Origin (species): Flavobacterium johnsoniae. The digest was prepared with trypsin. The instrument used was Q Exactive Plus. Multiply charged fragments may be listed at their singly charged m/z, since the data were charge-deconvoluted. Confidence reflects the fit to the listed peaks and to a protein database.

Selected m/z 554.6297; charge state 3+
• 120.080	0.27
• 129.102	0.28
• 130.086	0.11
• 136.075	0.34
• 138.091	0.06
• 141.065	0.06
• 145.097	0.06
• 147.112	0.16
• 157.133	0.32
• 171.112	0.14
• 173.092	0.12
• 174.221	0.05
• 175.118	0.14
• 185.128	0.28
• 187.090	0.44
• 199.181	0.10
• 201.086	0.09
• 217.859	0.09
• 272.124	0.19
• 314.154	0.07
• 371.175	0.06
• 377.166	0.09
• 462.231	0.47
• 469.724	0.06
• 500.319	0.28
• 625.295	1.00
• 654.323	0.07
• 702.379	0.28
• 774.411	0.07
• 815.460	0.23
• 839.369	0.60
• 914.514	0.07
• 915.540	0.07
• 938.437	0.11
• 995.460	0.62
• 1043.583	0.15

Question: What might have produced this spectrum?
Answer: LAAEAYEVLSDPQKK
Reliability: 0.99

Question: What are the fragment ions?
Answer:
147.112 → y1
500.319 → y4
702.379 → y6
815.460 → y7
1043.583 → y9
185.128 → b2
129.102 → y1-H2O
130.086 → y1-NH3
157.133 → a2
272.124 → int. AAE
136.075 → immonium Y

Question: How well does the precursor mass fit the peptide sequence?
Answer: With a calculated m/z of 554.6297, the error comes to 0.0 ppm.

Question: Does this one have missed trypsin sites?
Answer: Missed sites: 1, after K14.